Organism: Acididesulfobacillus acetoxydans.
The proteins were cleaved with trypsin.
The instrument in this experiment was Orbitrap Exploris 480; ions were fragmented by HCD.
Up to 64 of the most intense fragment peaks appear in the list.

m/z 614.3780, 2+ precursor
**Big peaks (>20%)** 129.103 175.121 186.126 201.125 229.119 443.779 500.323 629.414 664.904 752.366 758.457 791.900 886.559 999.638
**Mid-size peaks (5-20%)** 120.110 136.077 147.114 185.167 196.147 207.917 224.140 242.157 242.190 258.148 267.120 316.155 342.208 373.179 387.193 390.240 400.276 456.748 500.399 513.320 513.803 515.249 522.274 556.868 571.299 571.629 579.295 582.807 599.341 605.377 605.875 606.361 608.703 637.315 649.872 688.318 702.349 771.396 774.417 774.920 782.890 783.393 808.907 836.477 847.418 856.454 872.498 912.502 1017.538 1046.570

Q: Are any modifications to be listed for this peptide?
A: No, none to report.

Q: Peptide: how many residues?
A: The peptide is 10 residues long.

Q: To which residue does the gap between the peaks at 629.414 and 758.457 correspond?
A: The gap comes to 129.043. The residue that fits is glutamate (E), residue mass 129.043.

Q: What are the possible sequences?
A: DILKEKVNLR
Assignment confidence: high
Alternative assignments: none close

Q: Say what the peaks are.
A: 175.121 -> y1, 629.414 -> y5, 758.457 -> y6, 886.559 -> y7, 443.779 -> y7^2, 999.638 -> y8, 500.323 -> y8^2, 556.868 -> y9^2, 229.119 -> b2, 342.208 -> b3, 599.341 -> b5, 201.125 -> a2, 605.377 -> precursor-H2O^2, 605.875 -> precursor-NH3^2, 242.190 -> internal LK, 258.148 -> internal KE